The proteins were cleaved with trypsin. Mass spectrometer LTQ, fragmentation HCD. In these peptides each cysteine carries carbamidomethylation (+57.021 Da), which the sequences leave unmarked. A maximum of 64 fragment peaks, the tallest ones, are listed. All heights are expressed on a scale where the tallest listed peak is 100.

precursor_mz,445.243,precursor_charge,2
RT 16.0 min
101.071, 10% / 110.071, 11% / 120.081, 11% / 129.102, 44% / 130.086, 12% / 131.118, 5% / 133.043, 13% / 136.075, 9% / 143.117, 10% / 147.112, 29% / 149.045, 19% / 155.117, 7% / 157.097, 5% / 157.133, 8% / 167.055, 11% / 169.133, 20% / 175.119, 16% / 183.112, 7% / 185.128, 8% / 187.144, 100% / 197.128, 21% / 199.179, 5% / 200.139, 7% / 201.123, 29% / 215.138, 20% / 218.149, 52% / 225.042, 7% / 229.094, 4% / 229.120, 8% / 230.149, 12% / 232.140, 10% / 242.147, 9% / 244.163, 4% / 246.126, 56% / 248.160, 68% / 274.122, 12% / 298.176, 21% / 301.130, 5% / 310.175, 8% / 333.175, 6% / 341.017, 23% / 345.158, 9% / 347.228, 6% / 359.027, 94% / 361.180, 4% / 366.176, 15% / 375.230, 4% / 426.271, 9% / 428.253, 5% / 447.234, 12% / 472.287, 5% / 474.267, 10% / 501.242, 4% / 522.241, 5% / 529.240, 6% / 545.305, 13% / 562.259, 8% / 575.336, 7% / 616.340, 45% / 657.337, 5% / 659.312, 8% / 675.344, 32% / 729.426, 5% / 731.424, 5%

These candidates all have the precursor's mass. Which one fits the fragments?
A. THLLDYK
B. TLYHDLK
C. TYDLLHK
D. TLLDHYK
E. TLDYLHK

Option D, TLLDHYK. Matching b and y ions: 2 for A, 4 for B, 1 for C, 6 for D and 3 for E.

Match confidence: 0.99
Peak annotations: 110.071 (H immonium); 129.102 (y1-H2O); 130.086 (y1-NH3); 136.075 (Y immonium); 147.112 (y1); 187.144 (a2); 197.128 (b2-H2O); 215.138 (b2); 310.175 (y2); 366.176 (LDH internal); 447.234 (y3); 529.240 (LDHY internal); 562.259 (y4); 657.337 (y5-H2O); 675.344 (y5)